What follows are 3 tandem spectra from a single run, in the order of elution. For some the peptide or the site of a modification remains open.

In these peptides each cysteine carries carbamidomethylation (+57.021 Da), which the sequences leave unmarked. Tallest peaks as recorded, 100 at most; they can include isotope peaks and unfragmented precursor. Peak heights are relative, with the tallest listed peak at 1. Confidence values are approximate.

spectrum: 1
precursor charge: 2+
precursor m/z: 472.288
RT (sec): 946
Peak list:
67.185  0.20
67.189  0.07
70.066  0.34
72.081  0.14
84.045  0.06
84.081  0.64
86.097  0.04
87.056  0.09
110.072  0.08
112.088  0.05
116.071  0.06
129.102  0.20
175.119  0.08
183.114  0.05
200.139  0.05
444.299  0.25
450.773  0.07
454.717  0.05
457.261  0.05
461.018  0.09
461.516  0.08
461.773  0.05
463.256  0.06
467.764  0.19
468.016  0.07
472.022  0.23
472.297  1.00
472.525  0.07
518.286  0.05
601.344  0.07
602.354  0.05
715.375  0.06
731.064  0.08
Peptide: unknown
Precursor neutral mass: 942.561 Da

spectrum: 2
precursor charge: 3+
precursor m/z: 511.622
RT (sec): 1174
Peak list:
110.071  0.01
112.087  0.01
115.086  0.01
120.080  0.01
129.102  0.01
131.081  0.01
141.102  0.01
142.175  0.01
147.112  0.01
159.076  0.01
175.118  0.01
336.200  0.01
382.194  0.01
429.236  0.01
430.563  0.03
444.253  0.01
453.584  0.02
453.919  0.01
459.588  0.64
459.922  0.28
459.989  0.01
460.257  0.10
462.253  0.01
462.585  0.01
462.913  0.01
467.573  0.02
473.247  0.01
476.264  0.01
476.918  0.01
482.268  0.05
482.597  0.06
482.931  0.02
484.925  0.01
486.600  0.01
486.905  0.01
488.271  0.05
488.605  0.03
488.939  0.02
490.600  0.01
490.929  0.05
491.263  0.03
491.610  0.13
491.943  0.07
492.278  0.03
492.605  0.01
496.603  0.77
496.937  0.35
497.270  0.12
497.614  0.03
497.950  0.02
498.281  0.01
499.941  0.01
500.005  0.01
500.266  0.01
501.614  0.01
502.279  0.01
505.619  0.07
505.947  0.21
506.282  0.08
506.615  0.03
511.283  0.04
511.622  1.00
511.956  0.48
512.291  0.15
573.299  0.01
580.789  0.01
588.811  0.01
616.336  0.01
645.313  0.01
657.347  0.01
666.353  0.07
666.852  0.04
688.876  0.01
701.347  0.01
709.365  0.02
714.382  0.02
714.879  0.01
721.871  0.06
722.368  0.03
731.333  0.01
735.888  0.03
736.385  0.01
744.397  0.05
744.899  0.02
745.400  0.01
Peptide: unidentified
Precursor neutral mass: 1531.844 Da

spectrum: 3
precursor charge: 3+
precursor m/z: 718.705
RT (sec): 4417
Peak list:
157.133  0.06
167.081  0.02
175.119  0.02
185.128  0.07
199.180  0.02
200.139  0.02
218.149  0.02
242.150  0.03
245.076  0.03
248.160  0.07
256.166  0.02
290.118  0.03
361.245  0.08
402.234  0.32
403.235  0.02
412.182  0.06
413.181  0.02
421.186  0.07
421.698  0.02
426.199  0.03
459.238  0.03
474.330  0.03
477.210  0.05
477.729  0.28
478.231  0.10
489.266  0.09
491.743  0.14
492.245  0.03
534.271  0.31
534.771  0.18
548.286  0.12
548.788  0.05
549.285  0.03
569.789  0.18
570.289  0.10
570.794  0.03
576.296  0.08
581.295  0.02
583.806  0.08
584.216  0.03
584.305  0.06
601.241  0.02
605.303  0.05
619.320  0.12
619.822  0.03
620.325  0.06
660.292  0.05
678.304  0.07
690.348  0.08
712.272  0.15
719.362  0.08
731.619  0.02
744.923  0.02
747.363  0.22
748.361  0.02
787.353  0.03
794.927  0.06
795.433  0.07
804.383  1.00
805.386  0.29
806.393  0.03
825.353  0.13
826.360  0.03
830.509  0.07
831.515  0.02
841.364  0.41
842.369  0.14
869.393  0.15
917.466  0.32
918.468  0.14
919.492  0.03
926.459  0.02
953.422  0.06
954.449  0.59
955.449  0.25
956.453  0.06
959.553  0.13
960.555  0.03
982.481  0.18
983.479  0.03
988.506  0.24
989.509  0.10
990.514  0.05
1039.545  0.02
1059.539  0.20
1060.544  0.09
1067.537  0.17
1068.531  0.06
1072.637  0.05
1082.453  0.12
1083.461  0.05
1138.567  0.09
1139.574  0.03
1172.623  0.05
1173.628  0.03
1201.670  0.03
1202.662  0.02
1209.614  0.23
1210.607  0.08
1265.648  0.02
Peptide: DEMHAQLQELENK[GG]ILTK (90%)
Precursor neutral mass: 2153.093 Da
Assignments: 245.08: b2; 248.16: y2; 361.25: y3; 474.33: y4; 477.21: b8++; 584.22: b5; 712.27: b6; 825.35: b7; 826.36: b7 13C; 830.51: y6; 831.52: y6 13C; 953.42: b8; 959.55: y7; 960.56: y7 13C; 1072.64: y8; 1082.45: b9; 1083.46: b9 13C; 1201.67: y9

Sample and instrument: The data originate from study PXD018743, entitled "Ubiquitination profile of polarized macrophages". The sample was taken from Mus musculus. The study profiles protein ubiquitination in mouse macrophages polarized by different stimuli. Macrophages treated with PBS (control), LPS (pro-inflammatory) or IL-4 (alternative stimulation) were subjected to ubiquitin-remnant (K-ε-GG) peptide enrichment and label-free LC-MS/MS, one run per condition. Cleaved with trypsin. Spectra were recorded on Q Exactive using HCD fragmentation.